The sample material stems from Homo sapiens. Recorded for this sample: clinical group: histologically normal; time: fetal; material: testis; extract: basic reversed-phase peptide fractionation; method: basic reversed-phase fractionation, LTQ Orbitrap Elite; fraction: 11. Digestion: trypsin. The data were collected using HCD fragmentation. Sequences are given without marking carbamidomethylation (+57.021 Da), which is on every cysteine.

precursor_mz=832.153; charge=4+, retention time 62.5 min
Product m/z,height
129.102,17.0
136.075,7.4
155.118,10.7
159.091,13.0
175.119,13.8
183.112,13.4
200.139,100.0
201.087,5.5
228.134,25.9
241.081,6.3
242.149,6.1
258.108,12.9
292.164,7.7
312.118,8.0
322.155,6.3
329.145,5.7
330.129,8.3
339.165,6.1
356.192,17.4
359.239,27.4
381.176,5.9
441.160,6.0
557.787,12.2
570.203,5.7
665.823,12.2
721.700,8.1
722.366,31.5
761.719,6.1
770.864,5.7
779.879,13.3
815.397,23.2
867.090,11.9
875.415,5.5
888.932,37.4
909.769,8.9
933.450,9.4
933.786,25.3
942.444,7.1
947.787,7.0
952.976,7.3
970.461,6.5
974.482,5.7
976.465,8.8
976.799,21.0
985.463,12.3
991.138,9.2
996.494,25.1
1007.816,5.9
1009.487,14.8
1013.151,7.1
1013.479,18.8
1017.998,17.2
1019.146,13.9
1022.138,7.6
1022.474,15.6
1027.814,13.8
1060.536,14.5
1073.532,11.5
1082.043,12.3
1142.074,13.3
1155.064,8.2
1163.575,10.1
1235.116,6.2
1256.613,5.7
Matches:
* NLQEAEEWYKSK(carb)FADLSEAANRNNDALR 35%
* (carb)-NLQEAEEWYKSKFADLSEAANRNNDALR 35%
* NLQEAEEWYK(carb)SKFADLSEAANRNNDALR 30%
The peaks do not settle the modification site.
Protein: Vimentin (VIM, P08670)
Location: 283-310
Species: Homo sapiens
Neutral mass: 3324.583 Da
What each peak is (top candidate): 175.119 (y1 +R); 359.239 (y3 +AL); 557.787 (y10 2+); 665.823 (y12 2+ +SE); 722.366 (y13 2+ +L); 779.879 (y14 2+ +D); 815.397 (y15 2+ +A); 888.932 (y16 2+ +F); 974.482 (y17 2+ +K(carb)); 1017.998 (y18 2+ +S); 1082.043 (y19 2+ +K); 721.700 (y19 3+); 1163.575 (y20 2+ +Y); 1256.613 (y21 2+ +W); 947.787 (y24 3+ +AEE); 228.134 (b2 +NL); 356.192 (b3 +Q); 875.415 (b22 3+); 1009.487 (y18-NH3 2+); 1073.532 (y19-NH3 2+); 1155.064 (y20-NH3 2+); 339.165 (b3-NH3); 200.139 (a2); 201.087 (EA internal); 242.149 (LQ internal); 258.108 (QE internal); 292.164 (YK internal); 312.118 (EAE-H2O internal); 329.145 (QEA internal); 330.129 (EAE internal); 136.075 (imm Y); 159.091 (imm W)